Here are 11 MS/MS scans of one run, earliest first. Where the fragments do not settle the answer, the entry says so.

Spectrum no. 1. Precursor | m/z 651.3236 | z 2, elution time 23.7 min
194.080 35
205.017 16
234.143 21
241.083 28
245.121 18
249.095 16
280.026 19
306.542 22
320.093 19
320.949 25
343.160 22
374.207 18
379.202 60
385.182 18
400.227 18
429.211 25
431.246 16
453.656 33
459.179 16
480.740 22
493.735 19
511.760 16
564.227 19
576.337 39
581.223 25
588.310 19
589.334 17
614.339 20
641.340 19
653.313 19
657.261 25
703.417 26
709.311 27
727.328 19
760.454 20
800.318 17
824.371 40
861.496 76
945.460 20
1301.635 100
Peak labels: y3 +TMK (379.20) | y6 +KPV (703.42) | y8 +TG (861.50) | y8(2+) (431.25) | b2 +(pyro)-QE (241.08) | b7 (727.33) | b8 +P (824.37) | b6-H2O (581.22) | b7-H2O (709.31)
Interpretation: (pyro)-QEAETGKPVTMK
Certainty: 99%
Explained intensity: 30%; Bonds covered: 6 of 11

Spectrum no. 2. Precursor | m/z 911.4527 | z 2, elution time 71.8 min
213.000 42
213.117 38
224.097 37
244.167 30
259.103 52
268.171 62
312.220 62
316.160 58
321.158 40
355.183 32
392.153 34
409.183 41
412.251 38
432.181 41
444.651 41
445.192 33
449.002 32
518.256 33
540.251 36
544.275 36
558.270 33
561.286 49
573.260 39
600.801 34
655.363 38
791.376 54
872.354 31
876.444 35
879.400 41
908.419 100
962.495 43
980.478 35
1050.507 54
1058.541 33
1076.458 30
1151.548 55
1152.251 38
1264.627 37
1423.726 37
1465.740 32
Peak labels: y8 (908.42) | y10 +AA (1050.51) | y11 +T (1151.55) | y12 +L (1264.63) | b4 (445.19) | b5 +L (558.27) | y2-NH3 (321.16)
Interpretation: EEVSLLTAAPGGMVEYR
Certainty: 90%
Explained intensity: 21%; Bonds covered: 5 of 16; Protein match: Aldehyde oxidase 3 (Aox3, Q5QE80)

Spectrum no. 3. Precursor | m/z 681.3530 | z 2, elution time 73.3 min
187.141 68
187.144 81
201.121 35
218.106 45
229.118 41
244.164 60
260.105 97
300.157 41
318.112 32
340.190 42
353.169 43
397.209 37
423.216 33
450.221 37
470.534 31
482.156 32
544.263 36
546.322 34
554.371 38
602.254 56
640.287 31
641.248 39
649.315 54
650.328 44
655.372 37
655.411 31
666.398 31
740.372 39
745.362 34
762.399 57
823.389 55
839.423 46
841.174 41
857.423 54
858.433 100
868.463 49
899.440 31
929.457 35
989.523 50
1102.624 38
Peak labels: y3 +FEK (423.22) | y5 +PE (649.32) | y6 +L (762.40) | y9 +GAV (989.52) | b2 +MQ (260.11)
Interpretation: MQLGAVLPEFEK
Certainty: 90%
Explained intensity: 16%; Bonds covered: 5 of 11; Protein match: Solute carrier family 25 member 16 (Slc25a16, P16261)

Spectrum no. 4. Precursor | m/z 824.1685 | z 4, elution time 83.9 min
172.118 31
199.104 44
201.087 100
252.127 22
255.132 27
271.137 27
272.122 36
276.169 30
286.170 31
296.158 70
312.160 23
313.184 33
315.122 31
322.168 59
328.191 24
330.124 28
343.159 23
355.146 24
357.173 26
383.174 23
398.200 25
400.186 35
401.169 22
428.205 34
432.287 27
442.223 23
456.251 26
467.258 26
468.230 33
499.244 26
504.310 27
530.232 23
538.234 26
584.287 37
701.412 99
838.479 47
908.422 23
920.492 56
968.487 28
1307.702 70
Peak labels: y4 (432.29) | y7 +PTA (701.41) | y8 +H (838.48) | b2 +EA (201.09) | b4 +LQ (442.22) | y3-H2O(2+) (172.12) | b3-H2O (296.16) | internal AAE (272.12) | internal LDN (343.16) | internal QAAE (400.19)
Interpretation: EALQAAEAGADLVMLDNFKPEELHPTAATLK
Certainty: 60%
Also possible: something else 40%

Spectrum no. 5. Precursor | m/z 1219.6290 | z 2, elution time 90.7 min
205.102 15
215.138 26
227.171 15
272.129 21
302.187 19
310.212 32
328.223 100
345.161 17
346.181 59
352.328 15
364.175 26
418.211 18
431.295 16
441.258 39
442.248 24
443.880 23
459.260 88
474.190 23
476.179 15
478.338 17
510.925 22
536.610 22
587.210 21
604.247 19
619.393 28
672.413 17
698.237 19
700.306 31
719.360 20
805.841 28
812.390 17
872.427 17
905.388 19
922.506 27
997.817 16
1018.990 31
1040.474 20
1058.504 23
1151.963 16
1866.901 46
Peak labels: y7 (672.41) | y9 +YS (922.51) | y18 (1866.90) | b3 +IIT (328.22) | b4 +M (459.26) | b3-H2O (310.21) | b4-H2O (441.26) | internal ITM (346.18)
Interpretation: IITMLPSSMNSIEVYSGANGILK
Certainty: 60%
Also possible: something else 40%

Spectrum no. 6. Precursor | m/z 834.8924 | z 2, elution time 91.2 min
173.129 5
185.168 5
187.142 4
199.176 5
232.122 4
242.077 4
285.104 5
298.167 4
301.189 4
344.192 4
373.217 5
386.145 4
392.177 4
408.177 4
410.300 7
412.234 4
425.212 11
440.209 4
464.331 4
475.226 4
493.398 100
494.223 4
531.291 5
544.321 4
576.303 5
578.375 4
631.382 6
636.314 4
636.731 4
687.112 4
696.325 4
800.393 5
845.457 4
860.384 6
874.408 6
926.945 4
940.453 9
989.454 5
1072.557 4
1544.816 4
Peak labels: y3 +YSR (425.21) | y7 (940.45)
Interpretation: IGGEWWTWIDYSR
Certainty: 60%
Also possible: something else 40%

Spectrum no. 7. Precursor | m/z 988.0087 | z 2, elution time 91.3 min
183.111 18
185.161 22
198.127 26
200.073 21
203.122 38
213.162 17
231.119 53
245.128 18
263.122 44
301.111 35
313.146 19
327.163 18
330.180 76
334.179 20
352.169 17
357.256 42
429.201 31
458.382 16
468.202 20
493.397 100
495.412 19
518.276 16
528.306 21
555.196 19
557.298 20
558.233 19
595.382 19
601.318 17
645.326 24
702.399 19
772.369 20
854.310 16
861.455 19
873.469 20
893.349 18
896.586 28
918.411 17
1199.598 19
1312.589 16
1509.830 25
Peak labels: y3 +PLK (357.26) | y5 +GN (528.31) | y7 +DE (772.37) | y11 (1199.60) | b2 +MV (231.12) | b3 +V (330.18) | b8-NH3 (873.47) | a2 (203.12) | internal EGN (301.11)
Interpretation: MVVLGYINEAIDEGNPLK
Certainty: 90%
Explained intensity: 31%; Bonds covered: 6 of 17

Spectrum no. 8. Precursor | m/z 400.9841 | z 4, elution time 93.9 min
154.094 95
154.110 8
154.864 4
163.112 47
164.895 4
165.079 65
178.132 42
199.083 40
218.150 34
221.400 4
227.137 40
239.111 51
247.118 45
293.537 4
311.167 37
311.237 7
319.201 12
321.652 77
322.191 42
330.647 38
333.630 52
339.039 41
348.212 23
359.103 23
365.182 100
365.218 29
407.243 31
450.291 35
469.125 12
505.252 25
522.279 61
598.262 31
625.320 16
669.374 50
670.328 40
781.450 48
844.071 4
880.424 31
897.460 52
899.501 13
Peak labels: y2 +AK (218.15) | y3 +F (365.22) | b4 (522.28) | b7 +FLD (897.46) | b4-NH3 (505.25) | b7-NH3 (880.42)
Interpretation: RHLDFLDILLFAK
Certainty: 90%
Explained intensity: 16%; Bonds covered: 4 of 12

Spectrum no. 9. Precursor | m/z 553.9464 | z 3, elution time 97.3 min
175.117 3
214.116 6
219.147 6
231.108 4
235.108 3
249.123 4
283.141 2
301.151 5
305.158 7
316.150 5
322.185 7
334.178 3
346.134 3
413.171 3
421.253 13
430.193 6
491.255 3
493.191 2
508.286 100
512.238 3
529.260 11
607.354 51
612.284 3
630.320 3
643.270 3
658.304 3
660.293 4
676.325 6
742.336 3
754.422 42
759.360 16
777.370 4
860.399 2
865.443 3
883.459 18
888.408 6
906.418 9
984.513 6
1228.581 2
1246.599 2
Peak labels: y1 +R (175.12) | y2 +F (322.19) | y3 +V (421.25) | y4 +S (508.29) | y5 +V (607.35) | y6 +F (754.42) | y7 +E (883.46) | y8 +T (984.51) | y10 +DF (1246.60) | b2 +VN (214.12) | b3 +S (301.15) | b5 +LD (529.26) | b6 +F (676.33) | b7 +T (777.37) | b8 +E (906.42) | y2-NH3 (305.16) | y4-NH3 (491.26) | y7-H2O (865.44) | y10-H2O (1228.58) | b3-H2O (283.14) | b5-NH3 (512.24) | b6-H2O (658.30) | b7-H2O (759.36) | b8-H2O (888.41) | internal FT (249.12) | internal SLD (316.15) | internal NSLD (430.19) | internal DFTE (493.19)
Interpretation: VNSLDFTEFVSVFR
Certainty: 99%
Explained intensity: 89%; Bonds covered: 12 of 13; Protein match: 2-oxo-4-hydroxy-4-carboxy-5-ureidoimidazoline decarboxylase (Urad, M0RCU5)

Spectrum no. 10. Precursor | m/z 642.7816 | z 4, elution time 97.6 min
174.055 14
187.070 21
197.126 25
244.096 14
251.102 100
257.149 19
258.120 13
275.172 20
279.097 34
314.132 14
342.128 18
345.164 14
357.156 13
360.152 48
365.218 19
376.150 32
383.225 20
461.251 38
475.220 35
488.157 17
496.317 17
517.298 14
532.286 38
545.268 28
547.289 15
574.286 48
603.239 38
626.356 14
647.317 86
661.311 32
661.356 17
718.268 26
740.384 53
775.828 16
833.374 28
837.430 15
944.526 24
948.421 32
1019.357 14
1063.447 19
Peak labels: y2 +QK (275.17) | y3 +W (461.25) | y4 +A (532.29) | y5 +D (647.32) | y7 +DW (948.42) | y8 +D (1063.45) | y12(2+) (775.83) | b2 +DY (279.10) | b3 +P (376.15) | b4 +V (475.22) | b5 +V (574.29) | b6 +S (661.31) | a2 (251.10) | internal DA (187.07) | internal PV (197.13) | internal EDP (342.13) | internal DPF (360.15) | internal PFDQD (603.24) | internal PFDQDD (718.27)
Interpretation: DYPVVSIEDPFDQDDWDAWQK
Certainty: 99%
Explained intensity: 64%; Bonds covered: 12 of 20

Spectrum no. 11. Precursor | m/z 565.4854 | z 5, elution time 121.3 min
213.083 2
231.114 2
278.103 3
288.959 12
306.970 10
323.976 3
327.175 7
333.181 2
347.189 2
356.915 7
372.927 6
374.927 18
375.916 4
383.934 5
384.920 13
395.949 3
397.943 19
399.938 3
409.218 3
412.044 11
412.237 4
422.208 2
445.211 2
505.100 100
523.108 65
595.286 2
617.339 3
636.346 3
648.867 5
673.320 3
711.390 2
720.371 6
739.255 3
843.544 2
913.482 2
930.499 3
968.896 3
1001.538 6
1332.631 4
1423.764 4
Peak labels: y4 (412.24) | y6 +LW (711.39) | y8 +AM (913.48) | y10(2+) +EF (595.29) | y12(3+) +SG (445.21) | b6 (720.37) | b7(2+) +P (409.22) | b8 +L (930.50) | b9 +A (1001.54) | b4-NH3(2+) (231.11)
Interpretation: DKHPELPLAVYQVSGEFAMLWHGAK
Certainty: 90%
Explained intensity: 9%; Bonds covered: 9 of 24; Protein match: Delta-aminolevulinic acid dehydratase (Alad, P06214)

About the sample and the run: The origin of the sample is Rattus norvegicus. Liver tissue homogenized and lyophilized; bile after 6 h perfusion; FASP digestion and desalting; nanoHPLC (UltiMate 3000) coupled to ESI-QTOF Impact II; ProteinScape label-free quantification, emPAI for bile. Digested with trypsin. Which instrument? impact II.